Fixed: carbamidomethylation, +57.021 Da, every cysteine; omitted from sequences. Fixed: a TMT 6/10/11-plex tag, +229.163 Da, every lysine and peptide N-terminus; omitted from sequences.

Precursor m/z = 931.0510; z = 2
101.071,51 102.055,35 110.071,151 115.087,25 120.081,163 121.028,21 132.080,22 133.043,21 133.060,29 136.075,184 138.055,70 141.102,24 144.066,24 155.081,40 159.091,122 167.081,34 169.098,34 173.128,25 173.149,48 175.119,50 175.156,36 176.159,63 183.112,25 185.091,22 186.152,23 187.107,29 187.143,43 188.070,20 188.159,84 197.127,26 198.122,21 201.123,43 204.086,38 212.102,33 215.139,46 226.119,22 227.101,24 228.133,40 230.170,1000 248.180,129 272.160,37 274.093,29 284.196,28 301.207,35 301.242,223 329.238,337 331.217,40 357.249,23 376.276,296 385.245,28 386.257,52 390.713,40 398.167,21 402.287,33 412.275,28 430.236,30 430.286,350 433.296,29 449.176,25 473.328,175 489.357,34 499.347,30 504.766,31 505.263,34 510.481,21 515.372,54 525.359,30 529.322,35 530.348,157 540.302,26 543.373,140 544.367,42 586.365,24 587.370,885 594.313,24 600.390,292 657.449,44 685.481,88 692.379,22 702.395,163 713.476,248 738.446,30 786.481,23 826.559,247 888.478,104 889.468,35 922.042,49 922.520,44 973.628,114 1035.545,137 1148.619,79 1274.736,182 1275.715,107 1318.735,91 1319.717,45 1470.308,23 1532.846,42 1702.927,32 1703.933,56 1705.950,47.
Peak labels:
  120.081 imm. F
  155.081 int(GP)
  159.091 imm. W
  187.143 int(TI-CO)
  197.127 int(TI-H2O)
  212.102 int(GPG)
  215.139 int(TI)
  230.170 tag ion
  272.160 int(TIG)
  284.196 int(IGL)
  301.242 a1
  329.238 b1
  376.276 y1
  385.245 int(TIGL)
  402.287 a2
  412.275 b2-H2O
  430.286 b2
  433.296 y2
  515.372 a3
  525.359 b3-H2O
  530.348 y3
  543.373 b3
  587.370 y4
  600.390 b4
  685.481 a5
  702.395 y5
  713.476 b5
  826.559 b6
  888.478 y6
  922.042 parent-H2O^2
  973.628 b7
  1035.545 y7
  1148.619 y8
  1274.736 b9
  1318.735 y10
Top hit: VTIGLLFWDGPGK
ID confidence: 0.99
Lower-ranked matches: n/a
Modified residues: only the fixed ones
Explained intensity: 68%
Bonds covered: 12 of 12
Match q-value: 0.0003
Protein match: Inter-alpha-trypsin inhibitor heavy chain H4 (ITIH4, Q3T052)
Position in protein: 829-841
Precursor neutral mass: 1860.087 Da
Residues the ladder does not order: none

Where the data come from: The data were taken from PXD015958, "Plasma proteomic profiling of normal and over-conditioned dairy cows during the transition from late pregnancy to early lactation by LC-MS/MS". The biological source of the sample is Bos taurus. Recorded for this sample: strain: Holstein; material: blood plasma. The peptides come from proteins digested with trypsin. Instrument of acquisition: Q Exactive Plus.